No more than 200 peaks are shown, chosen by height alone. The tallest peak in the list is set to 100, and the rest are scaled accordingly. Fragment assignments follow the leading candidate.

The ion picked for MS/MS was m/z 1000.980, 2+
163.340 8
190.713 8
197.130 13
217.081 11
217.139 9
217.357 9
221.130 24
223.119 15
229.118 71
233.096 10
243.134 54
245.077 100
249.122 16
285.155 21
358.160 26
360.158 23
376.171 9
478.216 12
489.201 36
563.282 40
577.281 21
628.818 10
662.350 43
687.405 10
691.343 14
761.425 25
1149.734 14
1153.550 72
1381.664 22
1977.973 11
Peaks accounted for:
int. DE	245.077
b10	1153.550
int. VE	229.118
y2-H2O	243.134
b6	662.350
b5	563.282
int. EMLD	489.201
y3-H2O	358.160
b7	761.425
a2	221.130
int. VEM	360.158
b12	1381.664
b10++	577.281
b2	249.122
b12++	691.343
int. DE-CO	217.081
y3	376.171
Candidate: TFADKVVDNYVEMLDEL 90%
Cleavages seen: 7 of 16
Protein: Transcriptional regulator, ArsR family (NVIE_014280, A0A060HJG5)
Species: Nitrososphaera viennensis
Order not shown by the fragments: T1-F2, A3-K5, D8-Y10, V11-E12, M13-L14, D15-L17

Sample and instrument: Species: Nitrososphaera viennensis EN76. Conditions of this sample: strain: EN76; material: cells; treatment: copper limitation (TETA chelator); time: 13 days; extract: TRIzol protein extract. Protease: trypsin. Measurements were performed with Q Exactive Plus as the instrument. Fragments with a clear isotope pattern were recalculated as singly charged ions.